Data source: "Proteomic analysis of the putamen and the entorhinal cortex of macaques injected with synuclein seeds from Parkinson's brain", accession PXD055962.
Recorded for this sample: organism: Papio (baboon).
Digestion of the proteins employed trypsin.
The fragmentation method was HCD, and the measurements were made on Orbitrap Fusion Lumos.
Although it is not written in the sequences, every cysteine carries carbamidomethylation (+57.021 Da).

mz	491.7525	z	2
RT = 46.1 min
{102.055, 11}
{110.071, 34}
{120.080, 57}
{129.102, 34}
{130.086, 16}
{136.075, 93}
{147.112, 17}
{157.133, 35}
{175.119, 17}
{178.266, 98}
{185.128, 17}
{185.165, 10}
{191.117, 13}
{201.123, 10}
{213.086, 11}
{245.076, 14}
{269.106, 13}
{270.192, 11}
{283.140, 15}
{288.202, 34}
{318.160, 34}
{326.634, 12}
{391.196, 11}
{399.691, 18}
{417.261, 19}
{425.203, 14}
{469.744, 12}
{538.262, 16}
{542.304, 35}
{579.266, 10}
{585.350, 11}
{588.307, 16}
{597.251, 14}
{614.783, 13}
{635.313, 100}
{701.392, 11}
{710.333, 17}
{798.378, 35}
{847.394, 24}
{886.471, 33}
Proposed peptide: ALYPFESR (prob. 99%)
Modified residues: none | Molecular formula: C46H67N11O13 | Calculated monoisotopic mass: 981.4920 Da | Mass error: -1.6 ppm | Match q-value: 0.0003 | Source protein: Intersectin-1 (ITSN1, A0A8I5NLW8) | Location: 746-753 | Residues the ladder does not order: A1-L2, E6-S7
Peaks accounted for: y1 +R at 175.12; y3 +ES at 391.20; y4 +F at 538.26; y5 +P at 635.31; y5^2+ at 318.16; y6 +Y at 798.38; y6^2+ at 399.69; b2 +AL at 185.13; a2 at 157.13; imm(E) at 102.06; imm(F) at 120.08; imm(Y) at 136.08